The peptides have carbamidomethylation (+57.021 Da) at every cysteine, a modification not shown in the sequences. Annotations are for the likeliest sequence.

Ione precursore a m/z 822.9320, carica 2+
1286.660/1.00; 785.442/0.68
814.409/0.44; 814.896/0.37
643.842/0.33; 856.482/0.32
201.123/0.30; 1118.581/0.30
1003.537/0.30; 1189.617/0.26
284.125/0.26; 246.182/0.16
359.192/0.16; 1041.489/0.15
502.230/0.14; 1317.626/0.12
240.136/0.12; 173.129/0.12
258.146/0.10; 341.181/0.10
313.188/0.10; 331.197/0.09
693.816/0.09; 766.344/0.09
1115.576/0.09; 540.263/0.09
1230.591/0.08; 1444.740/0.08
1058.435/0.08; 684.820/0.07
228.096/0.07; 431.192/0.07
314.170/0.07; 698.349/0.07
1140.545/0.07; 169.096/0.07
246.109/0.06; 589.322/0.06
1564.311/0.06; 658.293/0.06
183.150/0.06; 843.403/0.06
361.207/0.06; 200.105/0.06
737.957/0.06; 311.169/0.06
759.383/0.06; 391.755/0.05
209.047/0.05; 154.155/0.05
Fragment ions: y2 246.182, y3 361.207, y5 589.322, y7 785.442, y8 856.482, y9 1003.537, y10 1118.581, y11 1189.617, y12 1286.660, y12++ 643.842, y14 1444.740, b2 201.123, b3 258.146, b4 359.192, b3-H2O 240.136, b4-H2O 341.181, a2 173.129, a4 331.197, p-NH3++ 814.409, internal PA 169.096, internal SGT 246.109, internal PAD 284.125, internal PADF 431.192, internal PADFA 502.230
Best match: ISGTPADFAPVVEDVK
Confidence: confident, 99%
Formula: C74H117N17O25; Calculated mass: 1643.8407 Da; Precursor mass error: +5.3 ppm; Matched intensity: 71%; Backbone bonds with an ion: 11 of 15; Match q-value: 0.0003; Residues the ladder does not order: I1-S2, P10-V11, V12-E13, V15-K16

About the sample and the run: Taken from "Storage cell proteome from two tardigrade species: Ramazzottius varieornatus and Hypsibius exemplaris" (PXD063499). Species listed for the study: Ramazzottius varieornatus and Hypsibius exemplaris. Recorded for this sample: material: storage cells; treatment: starved 48 h. Cleavage enzyme: trypsin. Instrument = Orbitrap Exploris 480; fragmentation = HCD.